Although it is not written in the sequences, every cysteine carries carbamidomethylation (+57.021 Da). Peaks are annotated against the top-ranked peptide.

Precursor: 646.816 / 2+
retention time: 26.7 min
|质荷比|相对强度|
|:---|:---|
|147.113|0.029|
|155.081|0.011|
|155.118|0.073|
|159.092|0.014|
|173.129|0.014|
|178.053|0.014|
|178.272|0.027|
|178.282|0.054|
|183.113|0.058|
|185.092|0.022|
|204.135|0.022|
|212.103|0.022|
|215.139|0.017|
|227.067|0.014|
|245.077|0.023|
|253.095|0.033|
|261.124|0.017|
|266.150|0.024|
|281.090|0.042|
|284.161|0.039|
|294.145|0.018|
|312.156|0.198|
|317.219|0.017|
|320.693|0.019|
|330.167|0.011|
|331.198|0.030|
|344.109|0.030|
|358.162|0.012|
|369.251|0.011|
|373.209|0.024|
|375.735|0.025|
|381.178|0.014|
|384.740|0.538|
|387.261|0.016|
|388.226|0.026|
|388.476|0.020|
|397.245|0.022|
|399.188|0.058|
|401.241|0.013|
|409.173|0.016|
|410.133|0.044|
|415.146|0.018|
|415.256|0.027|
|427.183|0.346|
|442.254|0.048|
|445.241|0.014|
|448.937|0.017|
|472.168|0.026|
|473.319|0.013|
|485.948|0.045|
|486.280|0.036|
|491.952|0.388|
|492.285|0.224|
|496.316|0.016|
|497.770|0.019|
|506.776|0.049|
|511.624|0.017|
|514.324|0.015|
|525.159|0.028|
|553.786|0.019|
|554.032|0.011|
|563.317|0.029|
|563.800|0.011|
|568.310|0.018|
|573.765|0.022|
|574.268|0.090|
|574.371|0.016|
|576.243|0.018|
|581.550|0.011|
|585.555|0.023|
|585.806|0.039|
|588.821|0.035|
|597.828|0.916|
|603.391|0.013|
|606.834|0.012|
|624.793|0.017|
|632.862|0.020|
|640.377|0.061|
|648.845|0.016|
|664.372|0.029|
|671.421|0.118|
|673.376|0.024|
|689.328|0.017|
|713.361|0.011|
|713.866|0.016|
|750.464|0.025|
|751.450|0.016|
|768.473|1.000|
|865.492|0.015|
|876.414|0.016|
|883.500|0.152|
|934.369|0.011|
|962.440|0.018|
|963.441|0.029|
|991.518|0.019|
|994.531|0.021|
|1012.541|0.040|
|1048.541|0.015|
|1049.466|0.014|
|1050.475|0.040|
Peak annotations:
y1: 147.113
y2: 204.135
y3: 317.219
y4: 473.319
y5: 574.371
y6: 671.421
y7: 768.473
y7^2+: 384.740
y8: 883.500
y8^2+: 442.254
y9: 1012.541
y9^2+: 506.776
y10^2+: 563.317
b2: 281.090
b3: 410.133
b4: 525.159
b10^2+: 573.765
y7-18: 750.464
y7-17: 751.450
y7-18^2+: 375.735
y8-18: 865.492
y9-18: 994.531
y9-18^2+: 497.770
b2-98: 183.113
b3-98: 312.156
b4-98: 427.183
b9-98: 991.518
b10-98: 1048.541
a2: 253.095
prec-98^2+: 597.828
internal ED-18: 227.067
internal ED: 245.077
internal LED: 358.162
ID: S[Phospho]LEDPPTRIGK, 99%
Modifications: phosphorylation on S1 | Share of listed intensity explained: 65% | Backbone bonds with an ion: 10 of 10 | Neutral mass: 1291.617 Da | Order not shown by the fragments: none

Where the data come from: The study's record names Homo sapiens and Mus musculus. The digesting enzyme was trypsin. Acquired on Orbitrap Fusion Lumos with HCD.